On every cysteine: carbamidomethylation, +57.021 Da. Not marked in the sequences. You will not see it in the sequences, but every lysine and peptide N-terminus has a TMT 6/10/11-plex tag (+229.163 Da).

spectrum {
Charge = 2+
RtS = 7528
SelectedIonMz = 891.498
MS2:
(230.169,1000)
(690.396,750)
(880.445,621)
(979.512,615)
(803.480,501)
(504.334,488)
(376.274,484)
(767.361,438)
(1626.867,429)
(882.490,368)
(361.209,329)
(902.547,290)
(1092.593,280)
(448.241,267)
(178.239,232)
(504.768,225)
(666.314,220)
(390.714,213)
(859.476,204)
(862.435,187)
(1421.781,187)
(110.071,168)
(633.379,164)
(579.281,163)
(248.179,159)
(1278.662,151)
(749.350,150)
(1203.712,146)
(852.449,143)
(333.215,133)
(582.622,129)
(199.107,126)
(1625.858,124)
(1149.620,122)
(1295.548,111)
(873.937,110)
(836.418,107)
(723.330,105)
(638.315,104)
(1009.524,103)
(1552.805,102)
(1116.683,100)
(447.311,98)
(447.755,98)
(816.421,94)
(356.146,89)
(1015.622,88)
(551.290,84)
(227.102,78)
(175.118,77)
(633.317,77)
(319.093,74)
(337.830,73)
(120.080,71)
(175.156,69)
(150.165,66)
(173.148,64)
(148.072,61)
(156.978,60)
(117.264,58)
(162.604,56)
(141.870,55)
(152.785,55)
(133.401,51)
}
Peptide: MSMSTLVLGEGAK
Confidence: 0.99
Modifications: only the fixed ones; Molecular formula: C71[13C]8H138N16[15N]2O23S2; Backbone bonds with an ion: 12 of 12; Taxon: Felis catus; Residues the ladder does not order: none
Peak identities:
| m/z | ion |
|---|---|
| 376.274 | y1 |
| 447.311 | y2 |
| 504.334 | y3 |
| 633.379 | y4 |
| 690.396 | y5 |
| 803.480 | y6 |
| 902.547 | y7 |
| 1015.622 | y8 |
| 1116.683 | y9 |
| 1203.712 | y10 |
| 1421.781 | y12 |
| 361.209 | b1 |
| 448.241 | b2 |
| 579.281 | b3 |
| 666.314 | b4 |
| 767.361 | b5 |
| 880.445 | b6 |
| 979.512 | b7 |
| 1092.593 | b8 |
| 1149.620 | b9 |
| 1278.662 | b10 |
| 749.350 | b5-H2O |
| 862.435 | b6-H2O |
| 333.215 | a1 |
| 551.290 | a3 |
| 638.315 | a4 |
| 852.449 | a6 |
| 882.490 | prec-H2O 2+ |
| 230.169 | tag ion |

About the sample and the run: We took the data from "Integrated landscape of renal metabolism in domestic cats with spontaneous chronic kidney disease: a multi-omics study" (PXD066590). Material from Felis catus was analysed. Tissue bead-beaten in RIPA, spiked with beta-lactoglobulin, reduced, alkylated, acetone precipitated, trypsin/Lys-C digested, TMT 6-plex labelled, pooled, RP and SCX cleaned; nanoLC-MS/MS on Orbitrap Fusion Lumos, three injections per TMT set. Sample conditions: material: kidney cortex. Peptides were generated by digestion with trypsin. Measurements were performed with Orbitrap Fusion Lumos as the instrument.